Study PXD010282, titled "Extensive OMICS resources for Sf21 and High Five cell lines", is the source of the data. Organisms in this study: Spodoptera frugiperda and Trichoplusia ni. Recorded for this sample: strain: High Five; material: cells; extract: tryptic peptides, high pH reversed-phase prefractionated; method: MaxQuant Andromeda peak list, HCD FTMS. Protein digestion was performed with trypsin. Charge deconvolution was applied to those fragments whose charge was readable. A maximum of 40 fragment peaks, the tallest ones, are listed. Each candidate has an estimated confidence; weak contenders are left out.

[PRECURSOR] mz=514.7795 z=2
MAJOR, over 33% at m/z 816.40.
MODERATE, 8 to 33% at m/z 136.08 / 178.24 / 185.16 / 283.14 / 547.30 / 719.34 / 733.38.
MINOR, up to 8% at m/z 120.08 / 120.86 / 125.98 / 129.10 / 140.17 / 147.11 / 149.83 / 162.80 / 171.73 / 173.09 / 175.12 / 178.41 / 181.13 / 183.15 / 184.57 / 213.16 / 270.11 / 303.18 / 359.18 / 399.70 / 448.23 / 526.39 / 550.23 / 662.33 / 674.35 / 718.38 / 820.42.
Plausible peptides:
* VIPGDVAW[Oxidation]R, likely
Fragment annotation:
| m/z | ion |
|---|---|
| 175.12 | y1 |
| 185.16 | a2 |
| 213.16 | b2 |
| 270.11 | int PGD |
| 359.18 | y2-H2O |
| 399.70 | y7-H2O++ |
| 448.23 | y3 |
| 547.30 | y4 |
| 662.33 | y5 |
| 719.34 | y6 |
| 816.40 | y7 |